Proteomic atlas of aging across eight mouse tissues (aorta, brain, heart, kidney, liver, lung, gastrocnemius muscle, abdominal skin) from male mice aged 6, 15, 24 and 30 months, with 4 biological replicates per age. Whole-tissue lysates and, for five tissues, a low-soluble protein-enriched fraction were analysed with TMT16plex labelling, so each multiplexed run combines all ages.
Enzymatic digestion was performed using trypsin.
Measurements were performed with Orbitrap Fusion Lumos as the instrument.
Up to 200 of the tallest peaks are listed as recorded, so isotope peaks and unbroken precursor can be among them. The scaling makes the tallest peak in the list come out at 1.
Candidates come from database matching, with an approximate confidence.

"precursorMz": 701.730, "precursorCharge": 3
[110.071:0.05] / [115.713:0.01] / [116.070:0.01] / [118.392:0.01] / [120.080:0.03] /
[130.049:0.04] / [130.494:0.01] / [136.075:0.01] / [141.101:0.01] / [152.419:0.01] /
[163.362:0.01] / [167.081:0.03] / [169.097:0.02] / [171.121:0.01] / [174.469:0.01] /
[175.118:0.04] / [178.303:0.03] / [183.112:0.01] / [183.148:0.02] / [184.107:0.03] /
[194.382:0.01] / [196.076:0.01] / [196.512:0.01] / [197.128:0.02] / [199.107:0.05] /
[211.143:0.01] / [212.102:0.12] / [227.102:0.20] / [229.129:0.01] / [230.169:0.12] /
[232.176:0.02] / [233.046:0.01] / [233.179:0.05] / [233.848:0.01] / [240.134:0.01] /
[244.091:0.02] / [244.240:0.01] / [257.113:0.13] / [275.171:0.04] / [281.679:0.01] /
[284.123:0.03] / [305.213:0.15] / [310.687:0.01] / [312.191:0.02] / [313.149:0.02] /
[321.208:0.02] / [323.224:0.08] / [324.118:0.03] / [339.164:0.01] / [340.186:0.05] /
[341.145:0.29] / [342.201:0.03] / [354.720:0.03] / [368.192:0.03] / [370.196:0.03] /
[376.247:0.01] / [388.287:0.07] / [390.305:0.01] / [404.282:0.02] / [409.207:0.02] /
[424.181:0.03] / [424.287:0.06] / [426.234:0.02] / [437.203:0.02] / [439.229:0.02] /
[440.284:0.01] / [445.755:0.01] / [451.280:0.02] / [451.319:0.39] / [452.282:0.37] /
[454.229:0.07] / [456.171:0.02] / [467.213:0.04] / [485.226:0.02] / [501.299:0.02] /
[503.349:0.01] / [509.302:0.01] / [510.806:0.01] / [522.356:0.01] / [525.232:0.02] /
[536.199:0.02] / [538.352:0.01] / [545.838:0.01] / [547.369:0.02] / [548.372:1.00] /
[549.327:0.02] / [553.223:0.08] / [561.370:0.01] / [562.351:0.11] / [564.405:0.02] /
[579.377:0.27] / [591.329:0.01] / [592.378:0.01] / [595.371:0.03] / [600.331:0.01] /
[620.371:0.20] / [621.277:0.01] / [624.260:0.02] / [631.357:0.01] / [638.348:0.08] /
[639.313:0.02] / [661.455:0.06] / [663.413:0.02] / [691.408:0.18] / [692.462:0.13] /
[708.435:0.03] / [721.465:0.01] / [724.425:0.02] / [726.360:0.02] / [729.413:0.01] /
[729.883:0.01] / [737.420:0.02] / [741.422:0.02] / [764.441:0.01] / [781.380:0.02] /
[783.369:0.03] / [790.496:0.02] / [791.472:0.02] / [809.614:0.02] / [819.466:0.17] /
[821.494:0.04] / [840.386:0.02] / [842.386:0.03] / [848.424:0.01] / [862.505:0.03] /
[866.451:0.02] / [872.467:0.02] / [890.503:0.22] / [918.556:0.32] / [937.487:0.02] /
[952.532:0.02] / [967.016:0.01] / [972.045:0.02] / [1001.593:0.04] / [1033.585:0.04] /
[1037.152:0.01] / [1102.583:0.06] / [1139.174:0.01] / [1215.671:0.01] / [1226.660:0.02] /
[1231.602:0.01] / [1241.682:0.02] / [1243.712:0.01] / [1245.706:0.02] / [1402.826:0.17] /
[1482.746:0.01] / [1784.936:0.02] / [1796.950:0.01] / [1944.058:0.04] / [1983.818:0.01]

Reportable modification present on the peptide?
Yes, list a TMTpro tag on the N-terminus and a TMTpro tag on K14.

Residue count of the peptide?
Its length is 14 residues.

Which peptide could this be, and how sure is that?
[TMTpro]-FPAAQAPDPNEIPK[TMTpro], confident, 99%

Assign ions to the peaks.
120.080 [Imm-F], 141.101 [int(PA-CO)], 169.097 [int(PA)], 183.148 [int(IP-CO)], 184.107 [int(PN-CO)], 211.143 [int(IP)], 212.102 [int(PN)], 240.134 [int(PAA)], 244.091 [int(NE)], 284.123 [int(APD)], 305.213 [tag ion], 340.186 [int(EIP)], 341.145 [int(PNE)], 368.192 [int(PAAQ)], 424.181 [int(PDPN)], 424.287 [a_1], 439.229 [int(PAAQA)], 451.319 [y_1], 452.282 [b_1], 454.229 [int(PNEI)], 456.171 [int(DPNE)], 501.299 [y_6^2], 548.372 [y_2], 553.223 [int(PDPNE)], 592.378 [a_3], 620.371 [b_3], 661.455 [y_3], 663.413 [a_4], 691.408 [b_4], 790.496 [y_4], 791.472 [a_5], 819.466 [b_5], 862.505 [a_6], 890.503 [b_6], 1001.593 [y_6], 1102.583 [b_8]

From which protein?
Actin-binding LIM protein 1 (Ablim1, Q8K4G5), residues 634 to 647.

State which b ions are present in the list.
b1, b3, b4, b5, b6 and b8.